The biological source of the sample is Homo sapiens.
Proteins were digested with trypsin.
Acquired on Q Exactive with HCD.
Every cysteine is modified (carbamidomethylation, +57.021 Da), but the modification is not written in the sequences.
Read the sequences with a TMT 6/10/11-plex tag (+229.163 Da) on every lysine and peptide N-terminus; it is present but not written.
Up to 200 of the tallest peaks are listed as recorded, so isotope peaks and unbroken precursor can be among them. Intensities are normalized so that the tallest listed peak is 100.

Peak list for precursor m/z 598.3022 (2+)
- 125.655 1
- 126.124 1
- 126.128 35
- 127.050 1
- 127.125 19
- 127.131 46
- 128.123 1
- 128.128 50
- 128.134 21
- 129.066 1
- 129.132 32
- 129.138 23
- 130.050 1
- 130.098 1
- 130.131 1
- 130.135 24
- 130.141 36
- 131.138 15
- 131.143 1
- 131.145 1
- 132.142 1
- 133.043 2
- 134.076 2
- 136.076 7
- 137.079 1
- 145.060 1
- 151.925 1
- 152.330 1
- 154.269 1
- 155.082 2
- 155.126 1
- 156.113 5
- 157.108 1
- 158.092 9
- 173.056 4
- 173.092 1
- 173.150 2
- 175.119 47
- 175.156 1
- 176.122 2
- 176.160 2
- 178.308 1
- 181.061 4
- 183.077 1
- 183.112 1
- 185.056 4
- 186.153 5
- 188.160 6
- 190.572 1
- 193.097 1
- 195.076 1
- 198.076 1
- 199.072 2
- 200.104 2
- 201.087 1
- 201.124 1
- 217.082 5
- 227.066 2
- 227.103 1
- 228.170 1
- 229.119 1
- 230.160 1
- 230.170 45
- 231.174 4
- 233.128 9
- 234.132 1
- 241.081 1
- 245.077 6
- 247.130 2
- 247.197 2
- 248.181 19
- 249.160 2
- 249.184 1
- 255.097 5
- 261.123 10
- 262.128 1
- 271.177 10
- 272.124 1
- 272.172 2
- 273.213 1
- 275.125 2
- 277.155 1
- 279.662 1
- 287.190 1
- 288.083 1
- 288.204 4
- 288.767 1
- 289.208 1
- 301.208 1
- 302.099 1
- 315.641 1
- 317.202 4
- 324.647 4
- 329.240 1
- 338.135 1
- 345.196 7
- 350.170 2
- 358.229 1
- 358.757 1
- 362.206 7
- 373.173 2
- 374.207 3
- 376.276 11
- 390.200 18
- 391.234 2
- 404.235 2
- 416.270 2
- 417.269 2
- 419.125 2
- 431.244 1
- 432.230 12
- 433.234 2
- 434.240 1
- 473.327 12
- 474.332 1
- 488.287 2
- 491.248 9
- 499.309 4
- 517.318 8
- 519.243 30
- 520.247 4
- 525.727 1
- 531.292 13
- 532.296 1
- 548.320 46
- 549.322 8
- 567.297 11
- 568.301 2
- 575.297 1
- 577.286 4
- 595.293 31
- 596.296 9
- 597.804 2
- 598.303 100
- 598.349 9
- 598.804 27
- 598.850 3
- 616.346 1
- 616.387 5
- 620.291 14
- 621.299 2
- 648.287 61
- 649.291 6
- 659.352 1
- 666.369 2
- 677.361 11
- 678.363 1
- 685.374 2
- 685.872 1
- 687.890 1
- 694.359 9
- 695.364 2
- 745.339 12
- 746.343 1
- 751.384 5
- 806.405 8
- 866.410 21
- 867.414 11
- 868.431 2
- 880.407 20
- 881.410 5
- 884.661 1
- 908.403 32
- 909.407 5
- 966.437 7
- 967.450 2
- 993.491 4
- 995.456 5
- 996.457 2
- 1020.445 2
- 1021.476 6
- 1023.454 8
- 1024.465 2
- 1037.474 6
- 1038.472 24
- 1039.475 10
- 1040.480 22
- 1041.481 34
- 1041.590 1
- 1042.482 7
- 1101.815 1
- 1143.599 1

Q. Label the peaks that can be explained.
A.
y1 +R: 175.119
y2 +L: 288.204
y4 +PY: 548.320
y5 +E: 677.361
y6 +E: 806.405
b1 +C: 390.200
b2 +E: 519.243
b3 +E: 648.287
b4 +P: 745.339
b5 +Y: 908.403
y1-H2O: 157.108
y1-NH3: 158.092
y2-NH3: 271.177
y4-NH3: 531.292
y5-H2O: 659.352
a1: 362.206
a2: 491.248
a3: 620.291
a5: 880.407
parent^2+: 598.303
internal EP: 227.103
internal PY-CO: 233.128
internal YL-CO: 249.160
internal PY: 261.123
internal YL: 277.155
internal PYL: 374.207
Imm-C(cam): 133.043
Imm-Y: 136.076
intact tag: 230.170
reporter: 126.124
reporter: 126.128
reporter: 127.125
reporter: 127.131
reporter: 128.123
reporter: 128.128
reporter: 128.134
reporter: 129.132
reporter: 129.138
reporter: 130.131
reporter: 130.135
reporter: 130.141
reporter: 131.138
reporter: 131.143
reporter: 131.145
reporter iso1: 132.142
Imm-Y iso1: 137.079
y1 iso1: 176.122
intact tag iso1: 231.174
internal PY-CO iso1: 234.132
internal PY iso1: 262.128
y2 iso1: 289.208
b2 iso1: 520.247
y4-NH3 iso1: 532.296
y4 iso1: 549.322
parent^2+ iso1: 598.804
a3 iso1: 621.299
b3 iso1: 649.291
y5 iso1: 678.363
b4 iso1: 746.343
a5 iso1: 881.410
b5 iso1: 909.407

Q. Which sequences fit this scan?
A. CEEPYLR, high, 99%

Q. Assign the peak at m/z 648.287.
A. m/z 648.287, ion b3, the first 3 residues (CEE), charge 1+.

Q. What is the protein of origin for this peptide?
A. Fibulin-5 (FBLN5, Q9UBX5), residues 320 to 326.

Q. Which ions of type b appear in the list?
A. b1, b2, b3, b4 and b5.